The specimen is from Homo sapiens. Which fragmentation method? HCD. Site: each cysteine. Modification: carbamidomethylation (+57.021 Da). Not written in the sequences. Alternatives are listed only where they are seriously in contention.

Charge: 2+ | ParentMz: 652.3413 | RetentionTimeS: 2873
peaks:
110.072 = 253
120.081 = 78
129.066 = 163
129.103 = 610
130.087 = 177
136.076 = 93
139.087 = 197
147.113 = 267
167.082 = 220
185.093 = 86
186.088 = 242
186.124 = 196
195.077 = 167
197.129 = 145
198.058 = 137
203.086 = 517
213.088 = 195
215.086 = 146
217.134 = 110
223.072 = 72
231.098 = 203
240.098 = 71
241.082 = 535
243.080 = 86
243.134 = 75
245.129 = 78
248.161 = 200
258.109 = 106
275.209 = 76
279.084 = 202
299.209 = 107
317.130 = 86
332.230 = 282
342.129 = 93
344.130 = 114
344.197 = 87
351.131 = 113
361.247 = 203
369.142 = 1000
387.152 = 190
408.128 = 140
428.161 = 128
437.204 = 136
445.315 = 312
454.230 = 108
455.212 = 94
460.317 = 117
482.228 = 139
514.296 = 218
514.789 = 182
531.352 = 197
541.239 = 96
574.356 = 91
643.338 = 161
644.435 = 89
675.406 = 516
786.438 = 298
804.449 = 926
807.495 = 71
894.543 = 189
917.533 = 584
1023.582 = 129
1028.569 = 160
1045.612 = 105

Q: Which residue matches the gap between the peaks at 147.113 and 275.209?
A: Difference 128.096, in line with lysine (K) (residue mass 128.095).

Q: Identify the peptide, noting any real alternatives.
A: EEQIETELGKK
Confidence: 99%

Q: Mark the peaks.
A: 129.103: y1-18, 130.087: y1-17, 147.113: y1, 186.124: internal GK, 231.098: a2, 240.098: internal EQ-18, 241.082: b2-18, 243.134: internal IE, 258.109: internal EQ, 275.209: y2, 299.209: internal LGK, 332.230: y3, 369.142: b3-18, 387.152: b3, 445.315: y4, 482.228: b4-18, 514.296: y9-18^2, 514.789: y9-17^2, 574.356: y5, 643.338: precursor-18^2, 675.406: y6, 786.438: y7-18, 804.449: y7, 917.533: y8, 1028.569: y9-17

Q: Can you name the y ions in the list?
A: y1, y2, y3, y4, y5, y6, y7 and y8.